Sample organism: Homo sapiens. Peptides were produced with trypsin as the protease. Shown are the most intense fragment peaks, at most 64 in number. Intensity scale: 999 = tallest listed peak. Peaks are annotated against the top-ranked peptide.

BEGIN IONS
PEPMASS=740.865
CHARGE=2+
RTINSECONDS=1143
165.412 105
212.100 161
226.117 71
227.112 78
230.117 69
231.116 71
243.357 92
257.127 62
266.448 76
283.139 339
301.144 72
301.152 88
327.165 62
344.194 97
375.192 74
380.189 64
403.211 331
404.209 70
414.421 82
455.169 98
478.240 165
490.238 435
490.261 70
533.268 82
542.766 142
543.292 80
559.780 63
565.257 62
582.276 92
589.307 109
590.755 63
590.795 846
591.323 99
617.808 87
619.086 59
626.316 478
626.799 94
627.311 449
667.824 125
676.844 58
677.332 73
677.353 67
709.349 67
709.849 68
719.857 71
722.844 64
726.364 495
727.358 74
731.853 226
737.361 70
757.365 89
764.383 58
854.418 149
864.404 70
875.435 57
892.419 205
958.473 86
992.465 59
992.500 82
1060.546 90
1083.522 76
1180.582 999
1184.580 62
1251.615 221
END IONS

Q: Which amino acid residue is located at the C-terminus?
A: Arginine, written R.

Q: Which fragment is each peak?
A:
y3: 403.211
y4: 490.238
y5: 589.307
y6: 726.364
y7: 854.418
y8 2+: 478.240
y9: 1083.522
y10: 1180.582
y10 2+: 590.795
y11: 1251.615
y11 2+: 626.316
y12 2+: 676.844
b2: 230.117
b3: 301.152
b6: 627.311
b8: 892.419
y6-NH3: 709.349
y9-H2O 2+: 533.268
y10-NH3 2+: 582.276
y11-NH3 2+: 617.808
y12-H2O 2+: 667.824
b2-H2O: 212.100
b3-H2O: 283.139
b4-H2O: 380.189
b7-H2O: 737.361
p-H2O 2+: 731.853
internal-PQ: 226.117
internal-PQT: 327.165

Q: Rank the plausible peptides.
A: (+57.02)-ATAPQTQHVSPMR
How sure: probable, 85%

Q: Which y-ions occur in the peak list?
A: y3, y4, y5, y6, y7, y8, y9, y10, y11 and y12.